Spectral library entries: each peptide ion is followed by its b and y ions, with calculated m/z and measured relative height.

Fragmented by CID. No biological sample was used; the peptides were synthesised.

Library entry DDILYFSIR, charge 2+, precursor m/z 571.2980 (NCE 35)
175.119, 9 y1
231.061, 3 b2
288.203, 10 y2
343.187, 3 y5++
344.145, 38 b3
375.235, 78 y3
456.271, 19 y7++
457.229, 54 b4
522.303, 87 y4
620.293, 58 b5
685.367, 100 y5
767.361, 68 b6
798.451, 61 y6
854.393, 11 b7
911.535, 10 y7
967.477, 7 b8

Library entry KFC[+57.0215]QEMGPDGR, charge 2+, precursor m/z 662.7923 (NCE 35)
232.140, 69 y2
276.171, 8 b2
316.645, 3 y6++
347.155, 1 b5++
347.167, 1 y3
381.166, 1 y7++
436.201, 10 b3
441.186, 2 b7++
444.220, 13 y4
445.195, 3 y8++
489.712, 1 b8++
501.242, 50 y5
525.211, 12 y9++
547.226, 11 b9++
564.260, 4 b4
575.736, 6 b10++
598.745, 21 y10++
632.282, 65 y6
693.302, 9 b5
761.325, 28 y7
824.343, 23 b6
881.364, 8 b7
889.383, 30 y8
978.417, 4 b8
1049.414, 74 y9
1093.444, 100 b9
1150.466, 3 b10
1196.482, 56 y10

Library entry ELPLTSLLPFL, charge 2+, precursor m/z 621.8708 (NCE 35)
243.134, 4 b2
279.170, 6 y2
340.187, 1 b3
376.223, 99 y3
453.271, 5 b4
489.307, 44 y4
554.318, 15 b5
602.391, 7 y5
641.350, 3 b6
689.423, 14 y6
754.435, 29 b7
790.471, 10 y7
867.519, 100 b8
903.555, 1 y8
964.571, 3 b9
1000.608, 16 y9
1111.640, 6 b10
1113.692, 1 y10

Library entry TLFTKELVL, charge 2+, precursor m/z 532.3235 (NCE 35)
215.139, 31 b2
231.170, 7 y2
296.179, 1 b5++
301.200, 1 y5++
344.254, 1 y3
360.700, 1 b6++
362.207, 7 b3
417.242, 3 b7++
425.258, 10 y7++
463.255, 5 b4
466.776, 45 b8++
473.297, 3 y4
481.800, 1 y8++
591.350, 2 b5
601.392, 5 y5
702.440, 15 y6
720.393, 2 b6
833.477, 18 b7
849.508, 100 y7
932.545, 43 b8
962.592, 1 y8

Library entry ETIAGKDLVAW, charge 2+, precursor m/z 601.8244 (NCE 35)
205.097, 64 y1
231.098, 4 b2
276.134, 100 y2
300.671, 1 b6++
344.182, 9 b3
358.185, 1 b7++
375.203, 10 y3
414.727, 1 b8++
415.219, 15 b4
430.237, 1 y8++
464.261, 4 b9++
472.240, 2 b5
486.779, 19 y9++
488.287, 2 y4
499.779, 16 b10++
715.362, 1 b7
731.409, 7 y6
788.430, 63 y7
828.446, 10 b8
859.467, 47 y8
927.515, 91 b9
972.551, 16 y9
998.552, 100 b10
1073.599, 1 y10

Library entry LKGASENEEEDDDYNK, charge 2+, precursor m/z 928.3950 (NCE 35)
261.156, 2 y2
299.208, 2 b3
370.245, 6 b4
424.219, 37 y3
457.277, 5 b5
514.196, 2 y8++
539.246, 42 y4
586.320, 11 b6
635.739, 1 y10++
654.273, 49 y5
659.276, 1 b12++
700.260, 9 y11++
700.362, 9 b7
743.776, 2 y12++
769.300, 36 y6
779.295, 1 y13++
798.321, 6 b14++
807.806, 1 y14++
829.405, 35 b8
855.342, 12 b15++
871.853, 60 y15++
898.342, 100 y7
958.448, 19 b9
1027.385, 32 y8
1087.490, 20 b10
1156.428, 16 y9
1202.517, 50 b11
1270.471, 39 y10
1317.544, 49 b12
1399.513, 12 y11
1432.571, 59 b13
1486.545, 30 y12
1557.582, 9 y13
1595.634, 20 b14
1614.604, 87 y14
1709.677, 11 b15

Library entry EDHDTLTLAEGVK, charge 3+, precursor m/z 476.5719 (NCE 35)
147.113, 2 y1
152.105, 1 y3++
245.077, 2 b2
246.181, 2 y2
249.085, 1 b4++
252.145, 4 y5++
299.609, 1 b5++
303.203, 14 y3
308.687, 41 y6++
356.151, 28 b6++
359.211, 88 y7++
382.136, 1 b3
406.675, 35 b7++
415.753, 8 y8++
432.245, 38 y4
463.217, 55 b8++
466.277, 11 y9++
497.163, 1 b4
498.735, 14 b9++
503.282, 100 y5
563.257, 12 b10++
591.767, 3 b11++
592.320, 3 y11++
598.210, 7 b5
616.366, 73 y6
641.302, 21 b12++
649.833, 1 y12++
711.294, 37 b6
717.414, 61 y7
812.342, 19 b7
830.498, 1 y8
925.426, 1 b8
1046.573, 1 y10
1125.506, 1 b10
1183.632, 1 y11

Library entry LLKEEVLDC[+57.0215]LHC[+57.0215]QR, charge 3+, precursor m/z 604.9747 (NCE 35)
175.119, 1 y1
227.175, 3 b2
232.108, 1 y3++
242.660, 2 b4++
300.637, 6 y4++
303.178, 3 y2
307.181, 1 b5++
355.270, 2 b3
357.179, 2 y5++
413.258, 1 b7++
437.195, 21 y6++
463.208, 20 y3
484.313, 11 b4
494.708, 12 y7++
550.786, 1 b9++
551.250, 15 y8++
600.267, 13 y4
613.356, 2 b5
665.306, 28 y10++
675.858, 4 b11++
712.424, 5 b6
713.351, 7 y5
729.827, 78 y11++
755.873, 2 b12++
793.874, 100 y12++
819.903, 1 b13++
825.508, 3 b7
850.416, 9 y13++
873.382, 6 y6
940.535, 5 b8
988.409, 6 y7
1100.566, 1 b9
1101.493, 3 y8
1200.561, 1 y9
1213.650, 1 b10
1329.604, 1 y10
1458.646, 1 y11

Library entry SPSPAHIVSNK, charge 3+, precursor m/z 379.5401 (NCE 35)
131.081, 1 y2++
147.113, 3 y1
185.092, 52 b2
224.132, 1 y4++
261.156, 1 y2
272.124, 5 b3
280.674, 6 y5++
289.140, 9 b6++
345.682, 7 b7++
348.188, 9 y3
349.203, 19 y6++
369.177, 2 b4
384.722, 2 y7++
395.216, 2 b8++
433.248, 43 y8++
440.214, 4 b5
447.256, 14 y4
476.764, 100 y9++
495.754, 4 b10++
525.291, 12 y10++
560.340, 9 y5
577.273, 5 b6
690.357, 1 b7
697.399, 6 y6
768.436, 1 y7
789.425, 1 b8
865.489, 1 y8
876.457, 1 b9
952.521, 1 y9

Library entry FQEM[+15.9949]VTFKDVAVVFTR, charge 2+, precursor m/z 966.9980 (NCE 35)
276.134, 3 b2
276.167, 3 y2
405.177, 6 b3
423.235, 19 y3
514.250, 4 b8++
522.303, 26 y4
552.212, 6 b4
571.763, 4 b9++
591.338, 2 y10++
621.297, 14 b10++
621.372, 14 y5
641.861, 3 y11++
651.281, 10 b5
656.816, 3 b11++
691.396, 8 y12++
692.409, 29 y6
706.350, 5 b12++
752.328, 9 b6
755.884, 7 b13++
764.913, 23 y13++
791.477, 44 y7
829.418, 100 b14++
829.435, 100 y14++
893.464, 27 y15++
899.397, 15 b7
906.504, 76 y8
1027.492, 6 b8
1034.599, 58 y9
1142.519, 23 b9
1181.668, 49 y10
1241.587, 11 b10
1282.715, 93 y11
1312.624, 9 b11
1381.784, 29 y12
1411.693, 14 b12
1510.761, 16 b13
1528.819, 7 y13
1657.829, 9 b14
1657.862, 9 y14
1758.877, 6 b15
1785.920, 3 y15

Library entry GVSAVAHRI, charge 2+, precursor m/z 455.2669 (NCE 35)
132.102, 1 y1
157.097, 7 b2
244.129, 6 b3
248.653, 3 y4++
288.203, 14 y2
298.187, 17 y5++
311.669, 5 b7++
315.166, 14 b4
333.706, 15 y6++
377.222, 100 y7++
389.720, 42 b8++
414.235, 12 b5
425.262, 40 y3
426.756, 3 y8++
485.272, 5 b6
496.299, 98 y4
595.367, 47 y5
622.331, 11 b7
666.405, 11 y6
753.437, 27 y7
778.432, 1 b8

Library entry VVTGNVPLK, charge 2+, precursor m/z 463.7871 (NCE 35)
147.113, 1 y1
199.144, 69 b2
260.197, 1 y2
285.684, 1 y5++
300.192, 9 b3
314.195, 1 y6++
357.213, 24 b4
357.250, 24 y3
364.719, 15 y7++
414.253, 4 y8++
471.256, 1 b5
570.325, 12 b6
570.361, 12 y5
627.382, 22 y6
667.377, 1 b7
728.430, 100 y7
780.461, 3 b8
827.499, 4 y8

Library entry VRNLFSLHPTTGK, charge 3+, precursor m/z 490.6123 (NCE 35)
147.113, 2 y1
153.095, 1 y3++
185.614, 4 b3++
204.134, 4 y2
242.156, 2 b4++
252.145, 5 y5++
256.177, 2 b2
305.182, 7 y3
320.674, 22 y6++
359.206, 4 b6++
370.220, 3 b3
377.216, 5 y7++
406.230, 12 y4
420.732, 4 y8++
483.304, 9 b4
484.277, 100 b8++
494.267, 1 y9++
503.282, 97 y5
532.804, 2 b9++
583.327, 5 b10++
607.830, 4 y11++
630.372, 39 b5
633.851, 2 b11++
640.341, 23 y6
662.362, 22 b12++
717.404, 14 b6
753.425, 4 y7
830.488, 57 b7
840.457, 6 y8
967.547, 9 b8
987.526, 1 y9